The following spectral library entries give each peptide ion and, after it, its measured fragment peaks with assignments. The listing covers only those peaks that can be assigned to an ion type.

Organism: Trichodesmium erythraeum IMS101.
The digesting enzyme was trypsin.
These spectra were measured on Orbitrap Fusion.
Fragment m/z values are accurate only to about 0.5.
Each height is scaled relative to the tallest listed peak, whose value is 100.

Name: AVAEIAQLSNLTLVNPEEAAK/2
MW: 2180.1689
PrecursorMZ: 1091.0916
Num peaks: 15
171.14 29 b2
289.10 29 y3
343.21 30 a4
371.17 45 b4
418.18 25 y4
456.21 42 a5
555.27 37 b6
626.30 28 y6-H2O
644.28 100 y6
645.33 26 y6 iso1
758.35 66 y7
857.37 28 y8
970.48 34 y9
1071.46 52 y10
1072.53 26 y10 iso1
Confidence in the match: 99%

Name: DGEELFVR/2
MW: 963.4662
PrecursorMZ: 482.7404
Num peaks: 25
145.27 21 a2
173.24 32 b2
175.29 47 y1
256.23 7 y2-H2O
257.31 15 y2-NH3
274.25 37 y2 or a3
284.16 13 b3-H2O
302.19 17 b3
404.26 13 y3-NH3
421.31 90 y3
422.28 23 y3 iso1
431.19 7 b4
517.31 4 y4-NH3
534.39 100 y4
535.35 34 y4 iso1
645.36 23 y5-H2O
646.35 13 y5-H2O iso1
663.37 99 y5
664.35 45 y5 iso1
774.38 9 y6-H2O
775.37 21 y6-NH3
776.36 11 y6-NH3 iso1
792.36 24 y6
793.36 12 y6 iso1
849.42 5 y7
Confidence in the match: 99%

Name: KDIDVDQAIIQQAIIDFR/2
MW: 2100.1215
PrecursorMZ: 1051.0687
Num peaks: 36
175.11 12 y1
226.10 9 b2-H2O
244.08 19 b2
322.16 100 y2
357.17 21 b3
437.25 15 y3
454.21 17 b4-H2O
472.23 20 b4
543.33 12 a5 or y9-H2O²⁺
550.23 12 y4
554.28 9 b5-NH3
571.26 17 b5
572.28 8 b5 iso1
663.34 8 y5
686.35 17 b6
734.38 16 y6
735.40 9 y6 iso1
845.51 7 y7-NH3
862.43 17 y7
868.33 10 b8-NH3
885.46 12 b8
973.43 9 y8-NH3
990.47 31 y8
991.47 17 y8 iso1
998.45 18 b9
1103.60 61 y9
1104.55 26 y9 iso1
1216.64 40 y10
1217.58 25 y10 iso1
1287.65 30 y11
1288.68 22 y11 iso1
1398.73 8 y12-NH3
1415.69 23 y12
1416.71 16 y12 iso1
1530.77 31 y13
1531.78 18 y13 iso1
Confidence in the match: 99%

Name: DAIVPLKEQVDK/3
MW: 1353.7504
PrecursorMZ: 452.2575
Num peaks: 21
147.15 17 y1
159.10 67 a2
187.07 23 b2
262.15 27 y2
300.13 15 b3
361.24 11 y3
373.69 9 y6²⁺
430.22 9 y7²⁺
472.23 14 y4-NH3
478.72 80 y8²⁺
489.30 17 y4
528.26 9 y9²⁺
600.25 26 y5-H2O
618.29 48 y5
619.25 14 y5 iso1
746.36 100 y6
747.37 38 y6 iso1
859.48 50 y7
860.45 31 y7 iso1
956.48 35 y8
957.48 24 y8 iso1
Confidence in the match: 99%